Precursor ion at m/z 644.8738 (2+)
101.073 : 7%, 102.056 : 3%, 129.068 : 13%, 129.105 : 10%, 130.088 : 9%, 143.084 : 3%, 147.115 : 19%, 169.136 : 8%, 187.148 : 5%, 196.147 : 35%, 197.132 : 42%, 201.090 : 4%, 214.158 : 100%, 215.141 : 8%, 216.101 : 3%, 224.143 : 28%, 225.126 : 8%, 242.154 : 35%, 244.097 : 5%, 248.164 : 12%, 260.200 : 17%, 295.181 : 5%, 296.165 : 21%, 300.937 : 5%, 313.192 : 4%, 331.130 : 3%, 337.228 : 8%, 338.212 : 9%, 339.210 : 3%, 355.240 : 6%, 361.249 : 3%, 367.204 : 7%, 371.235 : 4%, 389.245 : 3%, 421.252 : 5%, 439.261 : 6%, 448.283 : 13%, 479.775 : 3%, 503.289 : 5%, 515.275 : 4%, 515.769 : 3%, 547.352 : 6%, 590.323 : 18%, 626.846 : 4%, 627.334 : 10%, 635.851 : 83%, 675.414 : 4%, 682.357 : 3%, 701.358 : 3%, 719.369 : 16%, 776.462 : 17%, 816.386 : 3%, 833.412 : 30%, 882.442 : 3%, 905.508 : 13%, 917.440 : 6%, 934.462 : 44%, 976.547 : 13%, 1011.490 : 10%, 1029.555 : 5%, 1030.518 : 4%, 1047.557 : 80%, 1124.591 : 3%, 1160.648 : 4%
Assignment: QIAAETQVSITK - 90%
Mods: none | Formula: C55H97N15O20 | Precursor error: +23.0 ppm | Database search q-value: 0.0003 | From protein: Bifunctional protein FolD (folD, A0A1D2L758) | Taxon: Brochothrix thermosphacta
Fragment ions: 147.115 = y1, 248.164 = y2, 361.249 = y3, 448.283 = y4, 547.352 = y5, 675.414 = y6, 338.212 = y6++, 776.462 = y7, 905.508 = y8, 976.547 = y9, 242.154 = b2, 313.192 = b3, 129.105 = y1-H2O, 130.088 = y1-NH3, 479.775 = y9-H2O++, 224.143 = b2-H2O, 225.126 = b2-NH3, 295.181 = b3-H2O, 296.165 = b3-NH3, 367.204 = b4-NH3, 101.073 = a1, 214.158 = a2, 143.084 = int. AA, 187.148 = int. IT-CO, 197.132 = int. IT-H2O, 201.090 = int. AE, 215.141 = int. IT, 102.056 = immonium E
Looks chimeric with: QILTNESNELK, 2+, precursor 644.85. Ions: 260.200 = y2, 355.240 = b3, 389.245 = y3, 503.289 = y4, 590.323 = y5, 719.369 = y6, 833.412 = y7, 934.462 = y8

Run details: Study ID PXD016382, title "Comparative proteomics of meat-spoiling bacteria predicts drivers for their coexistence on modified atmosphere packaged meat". Recorded for this sample: material: bacterial cells; medium: meat simulation medium; time: exponential growth phase. For digestion, trypsin was used. Instrument = Q Exactive HF-X; fragmentation = HCD.